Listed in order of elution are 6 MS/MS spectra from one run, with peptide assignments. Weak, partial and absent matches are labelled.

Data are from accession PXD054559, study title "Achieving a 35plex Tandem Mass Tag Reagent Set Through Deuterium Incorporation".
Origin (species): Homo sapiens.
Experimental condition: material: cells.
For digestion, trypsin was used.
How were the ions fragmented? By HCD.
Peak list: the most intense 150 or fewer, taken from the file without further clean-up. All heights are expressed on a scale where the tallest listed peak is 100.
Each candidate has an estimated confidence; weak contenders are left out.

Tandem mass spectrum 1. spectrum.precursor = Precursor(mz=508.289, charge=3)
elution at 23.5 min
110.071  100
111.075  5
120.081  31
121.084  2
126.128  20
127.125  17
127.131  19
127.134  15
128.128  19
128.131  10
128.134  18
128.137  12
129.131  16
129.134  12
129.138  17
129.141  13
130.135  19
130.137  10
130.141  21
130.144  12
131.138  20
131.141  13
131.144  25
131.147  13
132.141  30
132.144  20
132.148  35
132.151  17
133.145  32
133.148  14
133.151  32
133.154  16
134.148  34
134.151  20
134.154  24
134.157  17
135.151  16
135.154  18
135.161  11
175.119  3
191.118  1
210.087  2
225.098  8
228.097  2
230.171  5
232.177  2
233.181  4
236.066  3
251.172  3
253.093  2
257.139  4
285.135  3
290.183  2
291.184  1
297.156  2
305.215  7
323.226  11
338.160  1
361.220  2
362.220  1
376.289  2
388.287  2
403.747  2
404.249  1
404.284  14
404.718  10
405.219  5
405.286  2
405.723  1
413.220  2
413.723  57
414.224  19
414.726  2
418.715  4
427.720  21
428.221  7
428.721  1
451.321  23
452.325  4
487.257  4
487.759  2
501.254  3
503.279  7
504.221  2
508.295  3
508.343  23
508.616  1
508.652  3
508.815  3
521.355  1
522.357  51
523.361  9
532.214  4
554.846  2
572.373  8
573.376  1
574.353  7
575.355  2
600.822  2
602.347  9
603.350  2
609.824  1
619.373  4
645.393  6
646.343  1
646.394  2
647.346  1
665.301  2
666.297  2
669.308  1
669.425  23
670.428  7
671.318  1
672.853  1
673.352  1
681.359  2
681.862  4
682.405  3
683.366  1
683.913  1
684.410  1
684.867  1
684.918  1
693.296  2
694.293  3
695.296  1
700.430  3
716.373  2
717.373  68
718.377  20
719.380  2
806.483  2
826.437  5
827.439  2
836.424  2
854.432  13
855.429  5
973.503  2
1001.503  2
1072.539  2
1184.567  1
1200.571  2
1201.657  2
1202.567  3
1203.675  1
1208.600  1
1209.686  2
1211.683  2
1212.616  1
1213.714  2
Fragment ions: H immonium (110.071) | H immonium 13C (111.075) | F immonium (120.081) | F immonium 13C (121.084) | reporter (126.128) | reporter (127.125) | reporter (127.131) | reporter (127.134) | reporter (128.128) | reporter (128.131) | reporter (128.134) | reporter (128.137) | reporter (129.131) | reporter (129.134) | reporter (129.138) | reporter (129.141) | reporter (130.135) | reporter (130.137) | reporter (130.141) | reporter (130.144) | reporter (131.138) | reporter (131.141) | reporter (131.144) | reporter (131.147) | reporter (132.141) | reporter (132.144) | reporter (132.148) | reporter (132.151) | reporter (133.145) | reporter (133.148) | reporter (133.151) | reporter (133.154) | reporter (134.148) | reporter (134.151) | reporter (134.154) | reporter (134.157) | reporter (135.151) | reporter (135.154) | reporter (135.161) | internal DH-CO (225.098) | internal DH (253.093) | internal HF-CO (257.139) | internal HF (285.135) | intact tag (305.215) | y4(2+) (403.747) | y4(2+) 13C (404.249) | b5-H2O(2+) (418.715) | b5(2+) (427.720) | b5(2+) 13C (428.221) | b5(2+) 13C2 (428.721) | y1 (451.321) | y1 13C (452.325) | b6(2+) (501.254) | b2 (503.279) | y2 (522.357) | y2 13C (523.361) | a3 (574.353) | a3 13C (575.355) | b3 (602.347) | b3 13C (603.350) | y3 (669.425) | y3 13C (670.428) | b4 (717.373) | b4 13C (718.377) | b4 13C2 (719.380) | y4 (806.483) | a5 (826.437) | a5 13C (827.439) | b5-H2O (836.424) | b5 (854.432) | b5 13C (855.429) | a6 (973.503) | b6 (1001.503) | b7 (1072.539)
Top candidate: (+304.21)-Q(-17.03)SVDHFAK(+304.21)
Reliability: favoured, 70%

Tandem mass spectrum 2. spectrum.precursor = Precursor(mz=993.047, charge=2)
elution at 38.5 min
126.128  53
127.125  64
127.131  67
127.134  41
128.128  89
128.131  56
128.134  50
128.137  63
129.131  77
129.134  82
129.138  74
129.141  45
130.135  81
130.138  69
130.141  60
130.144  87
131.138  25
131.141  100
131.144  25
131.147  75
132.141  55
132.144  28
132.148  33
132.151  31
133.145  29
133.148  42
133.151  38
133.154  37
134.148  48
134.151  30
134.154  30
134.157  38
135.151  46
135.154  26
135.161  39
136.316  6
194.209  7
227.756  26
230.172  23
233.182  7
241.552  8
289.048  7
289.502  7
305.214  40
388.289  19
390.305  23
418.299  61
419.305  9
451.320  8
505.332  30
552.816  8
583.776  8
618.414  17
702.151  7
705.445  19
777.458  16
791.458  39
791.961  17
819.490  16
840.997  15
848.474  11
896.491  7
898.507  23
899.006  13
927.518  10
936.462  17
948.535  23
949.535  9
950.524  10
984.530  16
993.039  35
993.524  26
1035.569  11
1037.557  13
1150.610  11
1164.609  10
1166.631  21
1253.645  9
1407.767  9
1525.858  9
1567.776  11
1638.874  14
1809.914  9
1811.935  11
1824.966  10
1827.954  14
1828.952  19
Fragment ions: reporter (126.128) | reporter (127.125) | reporter (127.131) | reporter (127.134) | reporter (128.128) | reporter (128.131) | reporter (128.134) | reporter (128.137) | reporter (129.131) | reporter (129.134) | reporter (129.138) | reporter (129.141) | reporter (130.135) | reporter (130.138) | reporter (130.141) | reporter (130.144) | reporter (131.138) | reporter (131.141) | reporter (131.144) | reporter (131.147) | reporter (132.141) | reporter (132.144) | reporter (132.148) | reporter (132.151) | reporter (133.145) | reporter (133.148) | reporter (133.151) | reporter (133.154) | reporter (134.148) | reporter (134.151) | reporter (134.154) | reporter (134.157) | reporter (135.151) | reporter (135.154) | reporter (135.161) | intact tag (305.214) | a1 (390.305) | b1 (418.299) | b1 13C (419.305) | b2 (505.332) | b3 (618.414) | b4 (705.445) | b9(2+) (791.458) | b9(2+) 13C (791.961) | b5 (819.490) | b10(2+) (840.997) | b11(2+) (898.507) | b11(2+) 13C (899.006) | b6 (948.535) | b6 13C (949.535) | y6 (950.524) | precursor-NH3(2+) (984.530) | precursor(2+) (993.039) | b7 (1035.569) | y7 (1037.557)
Top candidate: (+304.21)-ISLSNESNK(+304.21)VN(+0.98)GN
Reliability: probable, 90%
Also possible: (+304.21)-ISLSNESNK(+304.21)VNGN(+0.98), outside chance, 10%
Backbone bonds with an ion: 10 of 12; From protein: Glycogen phosphorylase, liver form (PYGL, P06737)

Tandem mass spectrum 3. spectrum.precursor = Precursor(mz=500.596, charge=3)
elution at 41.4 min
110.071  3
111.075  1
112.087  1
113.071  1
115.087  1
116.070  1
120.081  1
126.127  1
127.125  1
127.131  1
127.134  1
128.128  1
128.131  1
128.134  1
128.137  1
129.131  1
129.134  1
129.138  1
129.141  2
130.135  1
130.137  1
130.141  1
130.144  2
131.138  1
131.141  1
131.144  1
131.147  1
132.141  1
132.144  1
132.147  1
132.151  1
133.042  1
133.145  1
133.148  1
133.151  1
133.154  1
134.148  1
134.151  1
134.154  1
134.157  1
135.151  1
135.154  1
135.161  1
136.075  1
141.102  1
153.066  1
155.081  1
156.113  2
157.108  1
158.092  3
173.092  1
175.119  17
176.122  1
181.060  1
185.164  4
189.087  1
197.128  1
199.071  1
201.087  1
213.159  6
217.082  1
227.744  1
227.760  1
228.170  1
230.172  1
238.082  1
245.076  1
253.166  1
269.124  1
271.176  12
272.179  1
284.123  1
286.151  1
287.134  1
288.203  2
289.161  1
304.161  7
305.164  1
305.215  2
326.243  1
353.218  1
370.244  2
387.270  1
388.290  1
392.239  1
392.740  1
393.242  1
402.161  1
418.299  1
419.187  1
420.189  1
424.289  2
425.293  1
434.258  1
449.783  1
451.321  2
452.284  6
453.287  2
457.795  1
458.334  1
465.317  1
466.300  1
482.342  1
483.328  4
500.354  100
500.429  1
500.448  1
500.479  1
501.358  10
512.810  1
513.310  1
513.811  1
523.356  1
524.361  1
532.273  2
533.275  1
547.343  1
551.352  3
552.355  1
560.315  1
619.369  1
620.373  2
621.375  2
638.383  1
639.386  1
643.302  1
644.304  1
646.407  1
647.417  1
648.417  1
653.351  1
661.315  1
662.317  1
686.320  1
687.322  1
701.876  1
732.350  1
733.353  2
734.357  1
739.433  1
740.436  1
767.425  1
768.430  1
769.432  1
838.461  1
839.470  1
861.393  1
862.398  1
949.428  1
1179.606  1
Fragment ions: R-NH3 immonium (112.087) | F immonium (120.081) | reporter (126.127) | reporter (127.125) | reporter (127.131) | reporter (127.134) | reporter (128.128) | reporter (128.131) | reporter (128.134) | reporter (128.137) | reporter (129.131) | reporter (129.134) | reporter (129.138) | reporter (129.141) | reporter (130.135) | reporter (130.137) | reporter (130.141) | reporter (130.144) | reporter (131.138) | reporter (131.141) | reporter (131.144) | reporter (131.147) | reporter (132.141) | reporter (132.144) | reporter (132.147) | reporter (132.151) | reporter (133.145) | reporter (133.148) | reporter (133.151) | reporter (133.154) | reporter (134.148) | reporter (134.151) | reporter (134.154) | reporter (134.157) | reporter (135.151) | reporter (135.154) | reporter (135.161) | y1-H2O (157.108) | y1-NH3 (158.092) | internal EA-CO (173.092) | y1 (175.119) | y1 13C (176.122) | internal SE-CO (189.087) | internal SE-H2O (199.071) | internal EA (201.087) | internal SE (217.082) | internal DE (245.076) | y2-H2O (286.151) | y2-NH3 (287.134) | y2 (304.161) | y2 13C (305.164) | intact tag (305.215) | y3-NH3 (402.161) | y3 (419.187) | y3 13C (420.189) | a1 (424.289) | a1 13C (425.293) | b1 (452.284) | b1 13C (453.287) | a2 (523.356) | a2 13C (524.361) | y4 (532.273) | y4 13C (533.275) | b2 (551.352) | b2 13C (552.355) | b3-H2O (620.373) | b3-H2O 13C (621.375) | b3 (638.383) | b3 13C (639.386) | y5-H2O (643.302) | y5-H2O 13C (644.304) | y5 (661.315) | y5 13C (662.317) | y6 (732.350) | y6 13C (733.353) | y6 13C2 (734.357) | a4 (739.433) | a4 13C (740.436) | b4 (767.425) | b4 13C (768.430) | b4 13C2 (769.432) | b5 (838.461) | b5 13C (839.470) | y7 (861.393) | y7 13C (862.398)
Top candidate: (+304.21)-FVSEAELDER with an M+1 precursor
Reliability: secure, 99%
Backbone bonds with an ion: 9 of 9; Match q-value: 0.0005; From protein: PSME3-interacting protein (PSME3IP1, Q9GZU8)

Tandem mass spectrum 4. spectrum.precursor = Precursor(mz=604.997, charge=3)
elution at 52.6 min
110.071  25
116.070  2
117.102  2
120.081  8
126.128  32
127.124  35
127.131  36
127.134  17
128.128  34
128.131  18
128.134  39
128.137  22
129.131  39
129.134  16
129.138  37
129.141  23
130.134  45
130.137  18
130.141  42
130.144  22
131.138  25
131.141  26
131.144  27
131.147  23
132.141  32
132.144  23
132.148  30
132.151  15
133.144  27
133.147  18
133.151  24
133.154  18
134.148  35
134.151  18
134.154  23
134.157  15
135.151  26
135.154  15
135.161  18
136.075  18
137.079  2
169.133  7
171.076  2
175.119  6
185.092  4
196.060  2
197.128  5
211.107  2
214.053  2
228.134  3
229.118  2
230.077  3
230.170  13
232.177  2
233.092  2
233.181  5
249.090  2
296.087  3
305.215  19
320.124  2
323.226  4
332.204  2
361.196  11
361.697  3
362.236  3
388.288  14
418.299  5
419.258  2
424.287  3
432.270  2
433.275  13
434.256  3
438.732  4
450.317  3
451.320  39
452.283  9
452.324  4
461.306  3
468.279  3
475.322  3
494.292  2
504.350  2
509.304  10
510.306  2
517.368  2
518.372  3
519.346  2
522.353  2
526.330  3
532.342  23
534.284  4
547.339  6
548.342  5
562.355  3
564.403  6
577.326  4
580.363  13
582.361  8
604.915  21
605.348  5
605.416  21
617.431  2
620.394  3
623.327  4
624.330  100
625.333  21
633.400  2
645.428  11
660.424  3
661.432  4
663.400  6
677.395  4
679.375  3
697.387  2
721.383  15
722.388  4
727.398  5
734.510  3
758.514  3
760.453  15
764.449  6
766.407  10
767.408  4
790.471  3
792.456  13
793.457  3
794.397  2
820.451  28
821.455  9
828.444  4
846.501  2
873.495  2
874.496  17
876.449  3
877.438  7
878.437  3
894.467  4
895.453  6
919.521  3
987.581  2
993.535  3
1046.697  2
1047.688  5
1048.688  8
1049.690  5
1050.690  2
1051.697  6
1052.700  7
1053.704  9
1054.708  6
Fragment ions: F immonium (120.081) | reporter (126.128) | reporter (127.124) | reporter (127.131) | reporter (127.134) | reporter (128.128) | reporter (128.131) | reporter (128.134) | reporter (128.137) | reporter (129.131) | reporter (129.134) | reporter (129.138) | reporter (129.141) | reporter (130.134) | reporter (130.137) | reporter (130.141) | reporter (130.144) | reporter (131.138) | reporter (131.141) | reporter (131.144) | reporter (131.147) | reporter (132.141) | reporter (132.144) | reporter (132.148) | reporter (132.151) | reporter (133.144) | reporter (133.147) | reporter (133.151) | reporter (133.154) | reporter (134.148) | reporter (134.151) | reporter (134.154) | reporter (134.157) | reporter (135.151) | reporter (135.154) | reporter (135.161) | intact tag (305.215) | a1 (424.287) | y5-H2O(2+) (438.732) | y1 (451.320) | b1 (452.283) | y1 13C (452.324) | b2 (509.304) | b2 13C (510.306) | y2 (582.361) | b3 (624.330) | b3 13C (625.333) | y3-H2O (679.375) | y3 (697.387) | b4 (721.383) | b4 13C (722.388) | y4 (766.407) | y4 13C (767.408) | a5 (792.456) | a5 13C (793.457) | b5 (820.451) | b5 13C (821.455) | y5-H2O (876.449) | y5-NH3 (877.438) | y5-NH3 13C (878.437) | y5 (894.467) | b6 (919.521) | y6 (993.535)
Top candidate: (+304.21)-FGDPVVQS(-18.01)DMK(+304.21)
Reliability: favoured, 75%
Also possible: (+304.21)-FGDPVVQSD(-18.01)MK(+304.21), outside chance, 15%
From protein: Heat shock 70 kDa protein 1A (HSPA1A, P0DMV8)

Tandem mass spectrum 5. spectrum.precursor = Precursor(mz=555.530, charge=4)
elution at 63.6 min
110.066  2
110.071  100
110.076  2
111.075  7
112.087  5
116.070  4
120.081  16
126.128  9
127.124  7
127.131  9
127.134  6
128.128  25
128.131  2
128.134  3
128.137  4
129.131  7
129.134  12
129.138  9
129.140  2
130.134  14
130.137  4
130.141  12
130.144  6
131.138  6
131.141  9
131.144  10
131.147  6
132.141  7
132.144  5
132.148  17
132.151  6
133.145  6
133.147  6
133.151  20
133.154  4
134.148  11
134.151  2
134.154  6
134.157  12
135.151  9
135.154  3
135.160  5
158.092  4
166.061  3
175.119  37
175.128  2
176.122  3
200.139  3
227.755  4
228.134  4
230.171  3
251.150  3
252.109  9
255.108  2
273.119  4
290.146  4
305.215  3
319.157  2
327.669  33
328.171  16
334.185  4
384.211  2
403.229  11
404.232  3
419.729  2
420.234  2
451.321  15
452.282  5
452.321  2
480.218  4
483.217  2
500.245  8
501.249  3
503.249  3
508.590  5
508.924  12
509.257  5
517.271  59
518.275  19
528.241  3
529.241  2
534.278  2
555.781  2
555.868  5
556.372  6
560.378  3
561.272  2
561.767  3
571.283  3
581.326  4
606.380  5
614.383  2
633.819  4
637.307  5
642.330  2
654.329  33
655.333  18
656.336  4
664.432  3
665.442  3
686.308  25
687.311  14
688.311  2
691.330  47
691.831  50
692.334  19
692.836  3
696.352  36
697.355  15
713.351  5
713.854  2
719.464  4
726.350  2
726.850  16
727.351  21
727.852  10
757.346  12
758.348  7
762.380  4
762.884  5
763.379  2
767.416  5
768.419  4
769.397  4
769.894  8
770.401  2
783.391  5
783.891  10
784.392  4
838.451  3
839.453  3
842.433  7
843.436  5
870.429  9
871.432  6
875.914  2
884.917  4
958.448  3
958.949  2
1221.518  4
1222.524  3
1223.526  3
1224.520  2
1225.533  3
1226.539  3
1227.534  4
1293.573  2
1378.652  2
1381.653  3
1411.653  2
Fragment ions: H immonium (110.071) | H immonium 13C (111.075) | R-NH3 immonium (112.087) | F immonium (120.081) | reporter (126.128) | reporter (127.124) | reporter (127.131) | reporter (127.134) | reporter (128.128) | reporter (128.131) | reporter (128.134) | reporter (128.137) | reporter (129.131) | reporter (129.134) | reporter (129.138) | reporter (129.140) | reporter (130.134) | reporter (130.137) | reporter (130.141) | reporter (130.144) | reporter (131.138) | reporter (131.141) | reporter (131.144) | reporter (131.147) | reporter (132.141) | reporter (132.144) | reporter (132.148) | reporter (132.151) | reporter (133.145) | reporter (133.147) | reporter (133.151) | reporter (133.154) | reporter (134.148) | reporter (134.151) | reporter (134.154) | reporter (134.157) | reporter (135.151) | reporter (135.154) | reporter (135.160) | y1-NH3 (158.092) | y1 (175.119) | y1 13C (176.122) | internal NL-CO (200.139) | internal NL (228.134) | internal LH (251.150) | internal HN (252.109) | y2-NH3 (273.119) | y2 (290.146) | intact tag (305.215) | y5-NH3(2+) (319.157) | y5(2+) (327.669) | y5(2+) 13C (328.171) | y6(2+) (384.211) | y3 (403.229) | y3 13C (404.232) | y7(2+) (419.729) | y7(2+) 13C (420.234) | b1 (452.282) | internal HNLD (480.218) | y4-NH3 (500.245) | y4-NH3 13C (501.249) | y13(3+) (508.590) | y4 (517.271) | y4 13C (518.275) | b2 (581.326) | b8(2+) (633.819) | y5-NH3 (637.307) | y5 (654.329) | y5 13C (655.333) | y5 13C2 (656.336) | b9(2+) (691.330) | b9(2+) 13C (691.831) | b9(2+) 13C2 (692.334) | b9(2+) 13C3 (692.836) | b3 (696.352) | b3 13C (697.355) | b10(2+) (726.850) | b10(2+) 13C (727.351) | b10(2+) 13C2 (727.852) | y13(2+) (762.380) | y13(2+) 13C (762.884) | y13(2+) 13C2 (763.379) | y6 (767.416) | y6 13C (768.419) | b11(2+) (783.391) | y7 (838.451) | y7 13C (839.453) | b9 (1381.653)
Top candidate: (+304.21)-FEDVRDAEDALHNLDR
Reliability: secure, 99%
Backbone bonds with an ion: 11 of 15; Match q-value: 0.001; From protein: Serine/arginine-rich splicing factor 10 (SRSF10, O75494); Specificity: one end was not made by the enzyme

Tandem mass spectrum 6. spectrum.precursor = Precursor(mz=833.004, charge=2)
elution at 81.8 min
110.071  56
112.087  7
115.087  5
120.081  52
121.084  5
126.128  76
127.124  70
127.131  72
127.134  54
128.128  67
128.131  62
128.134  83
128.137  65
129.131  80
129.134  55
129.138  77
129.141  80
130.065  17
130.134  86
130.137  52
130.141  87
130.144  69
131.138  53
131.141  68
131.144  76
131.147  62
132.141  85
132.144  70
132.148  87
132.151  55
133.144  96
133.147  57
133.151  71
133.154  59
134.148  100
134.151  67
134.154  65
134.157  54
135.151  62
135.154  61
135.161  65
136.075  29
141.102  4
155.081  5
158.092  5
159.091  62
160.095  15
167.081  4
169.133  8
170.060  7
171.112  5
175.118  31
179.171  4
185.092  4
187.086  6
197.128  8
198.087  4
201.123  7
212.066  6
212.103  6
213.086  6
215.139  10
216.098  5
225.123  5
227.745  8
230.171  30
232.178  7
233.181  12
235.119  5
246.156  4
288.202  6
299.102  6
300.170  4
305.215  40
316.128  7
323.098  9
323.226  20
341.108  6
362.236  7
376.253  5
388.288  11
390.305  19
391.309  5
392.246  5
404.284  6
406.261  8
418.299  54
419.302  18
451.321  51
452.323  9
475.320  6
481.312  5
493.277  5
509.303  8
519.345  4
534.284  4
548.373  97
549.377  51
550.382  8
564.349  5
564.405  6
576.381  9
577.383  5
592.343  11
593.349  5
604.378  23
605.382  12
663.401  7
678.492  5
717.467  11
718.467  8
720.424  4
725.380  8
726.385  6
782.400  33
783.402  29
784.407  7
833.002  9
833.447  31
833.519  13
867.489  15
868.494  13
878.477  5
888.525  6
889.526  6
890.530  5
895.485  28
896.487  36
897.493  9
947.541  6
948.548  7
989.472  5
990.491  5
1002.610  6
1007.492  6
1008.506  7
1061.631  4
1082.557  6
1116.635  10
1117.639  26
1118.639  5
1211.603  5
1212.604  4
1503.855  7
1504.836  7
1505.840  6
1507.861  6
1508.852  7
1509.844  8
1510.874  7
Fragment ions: reporter (126.128) | reporter (127.124) | reporter (127.131) | reporter (127.134) | reporter (128.128) | reporter (128.131) | reporter (128.134) | reporter (128.137) | reporter (129.131) | reporter (129.134) | reporter (129.138) | reporter (129.141) | reporter (130.134) | reporter (130.137) | reporter (130.141) | reporter (130.144) | reporter (131.138) | reporter (131.141) | reporter (131.144) | reporter (131.147) | reporter (132.141) | reporter (132.144) | reporter (132.148) | reporter (132.151) | reporter (133.144) | reporter (133.147) | reporter (133.151) | reporter (133.154) | reporter (134.148) | reporter (134.151) | reporter (134.154) | reporter (134.157) | reporter (135.151) | reporter (135.154) | reporter (135.161) | W immonium (159.091) | W immonium 13C (160.095) | intact tag (305.215) | a1 (390.305) | a1 13C (391.309) | b1 (418.299) | b1 13C (419.302) | y1 (451.321) | y1 13C (452.323) | y2 (548.373) | y2 13C (549.377) | y2 13C2 (550.382) | a2 (576.381) | a2 13C (577.383) | b2 (604.378) | b2 13C (605.382) | y3 (663.401) | b3 (717.467) | b3 13C (718.467) | b5 (888.525) | b5 13C (889.526) | b5 13C2 (890.530) | y6 (947.541) | y6 13C (948.548) | b7 (1116.635) | b7 13C (1117.639) | b7 13C2 (1118.639)
Top candidate: (+304.21)-LWIGNLDPK(+304.21) with an M+1 precursor
Reliability: probable, 90%
Also possible: (+304.21)-LWIGN(+0.98)LDPK(+304.21), outside chance, 5%
Backbone bonds with an ion: 7 of 8; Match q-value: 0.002; From protein: Probable RNA-binding protein 18 (RBM18, Q96H35)